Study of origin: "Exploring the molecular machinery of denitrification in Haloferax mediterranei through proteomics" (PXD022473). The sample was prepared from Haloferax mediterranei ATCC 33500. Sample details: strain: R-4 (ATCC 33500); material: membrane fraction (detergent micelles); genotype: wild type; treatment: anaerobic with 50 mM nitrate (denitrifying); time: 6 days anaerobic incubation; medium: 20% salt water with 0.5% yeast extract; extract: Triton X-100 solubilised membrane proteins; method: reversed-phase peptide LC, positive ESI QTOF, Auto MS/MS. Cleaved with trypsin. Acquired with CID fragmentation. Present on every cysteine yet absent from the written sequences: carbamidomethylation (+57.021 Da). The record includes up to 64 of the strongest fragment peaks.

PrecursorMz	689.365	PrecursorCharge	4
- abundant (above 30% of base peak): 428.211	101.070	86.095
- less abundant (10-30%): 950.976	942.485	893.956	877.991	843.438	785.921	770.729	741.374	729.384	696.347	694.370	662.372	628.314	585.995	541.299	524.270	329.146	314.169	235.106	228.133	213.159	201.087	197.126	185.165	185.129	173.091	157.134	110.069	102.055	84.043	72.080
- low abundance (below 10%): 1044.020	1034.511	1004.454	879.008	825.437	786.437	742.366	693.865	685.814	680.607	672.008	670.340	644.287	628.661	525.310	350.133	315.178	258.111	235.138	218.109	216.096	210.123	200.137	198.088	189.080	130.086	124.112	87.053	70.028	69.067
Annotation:
y4	525.310
y5	662.372
y6	825.437
y11²⁺	693.865
y12²⁺	729.384
y13²⁺	785.921
y14²⁺	843.438
y15²⁺	893.956
y16²⁺	950.976
y17³⁺	672.008
b2	201.087
b3	329.146
b4	428.211
b5	541.299
b6	670.340
b7	741.374
y1-NH3	130.086
y16-NH3²⁺	942.485
y18-NH3²⁺	1034.511
b5-NH3	524.270
a2	173.091
internal-AL-CO	157.134
internal-AL	185.129
internal-VI-CO	185.165
internal-NT-H2O	198.088
internal-QV-CO	200.137
internal-VI	213.159
internal-NT	216.096
internal-QV	228.133
internal-AY	235.106
internal-IEA	314.169
internal-DAY	350.133
imm(V)	72.080
imm(E-H2O)	84.043
imm(L/I)	86.095
imm(Q)	101.070
imm(E)	102.055
imm(H)	110.069
y11²⁺+i	694.370
Candidate peptides:
1. AEQVIEALNTDLADAYVLYHQLHK	high, 99%
PTMs: none
Monoisotopic mass: 2753.4024 Da
Bonds covered: 15 of 23
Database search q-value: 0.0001
Organism: Haloferax mediterranei
Precursor neutral mass: 2753.431 Da
Residues whose order the peaks leave open: A1-E2, D14-L18, Q21-K24